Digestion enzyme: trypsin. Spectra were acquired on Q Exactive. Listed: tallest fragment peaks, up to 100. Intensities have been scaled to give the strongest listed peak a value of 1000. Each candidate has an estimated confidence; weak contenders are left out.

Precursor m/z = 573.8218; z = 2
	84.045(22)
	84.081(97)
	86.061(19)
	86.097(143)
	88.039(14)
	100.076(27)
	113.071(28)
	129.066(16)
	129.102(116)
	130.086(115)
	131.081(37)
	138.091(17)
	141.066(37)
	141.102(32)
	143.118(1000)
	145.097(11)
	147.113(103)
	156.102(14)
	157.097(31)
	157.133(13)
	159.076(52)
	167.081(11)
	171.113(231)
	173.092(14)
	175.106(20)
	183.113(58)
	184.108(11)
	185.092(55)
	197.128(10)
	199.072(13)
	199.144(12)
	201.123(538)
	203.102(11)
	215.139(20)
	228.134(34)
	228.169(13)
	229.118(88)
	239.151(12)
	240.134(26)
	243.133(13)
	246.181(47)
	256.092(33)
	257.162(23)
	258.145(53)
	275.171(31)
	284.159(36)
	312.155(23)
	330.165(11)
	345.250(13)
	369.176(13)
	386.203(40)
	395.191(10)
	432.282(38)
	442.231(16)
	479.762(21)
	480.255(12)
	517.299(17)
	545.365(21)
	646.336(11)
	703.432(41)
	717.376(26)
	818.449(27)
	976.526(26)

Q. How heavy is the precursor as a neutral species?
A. The m/z less the proton mass (1.00728), all multiplied by 2, is 1145.629 Da.

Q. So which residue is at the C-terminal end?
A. K (lysine).

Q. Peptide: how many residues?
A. Residue count: 12.

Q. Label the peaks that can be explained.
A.
y1: 147.11
y2: 246.18
y3: 345.25
y4: 432.28
y5: 545.37
y7: 703.43
y10: 976.53
b2: 171.11
b3: 228.13
y1-H2O: 129.10
y1-NH3: 130.09
y2-H2O: 228.17
y10-H2O(2+): 479.76
y10-NH3(2+): 480.26
a2: 143.12
int(GT-CO): 131.08
int(GT-H2O): 141.07
int(VG): 157.10
int(GT): 159.08
int(LS-H2O): 183.11
int(TL-H2O): 197.13
int(VV): 199.14
int(LS): 201.12
int(TL): 215.14
int(VGT-H2O): 240.13
int(VGT): 258.15
imm. K-NH3: 84.08
imm. L/I: 86.10
imm. D: 88.04

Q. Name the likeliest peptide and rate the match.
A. AVGTDGTLSVVK - 0.99
Probably co-isolated: DLTTAEIEQK (2+, m/z 574.30): b2 229.12, y2 275.17, b3 330.17, y4 517.30, y5 646.34, y6 717.38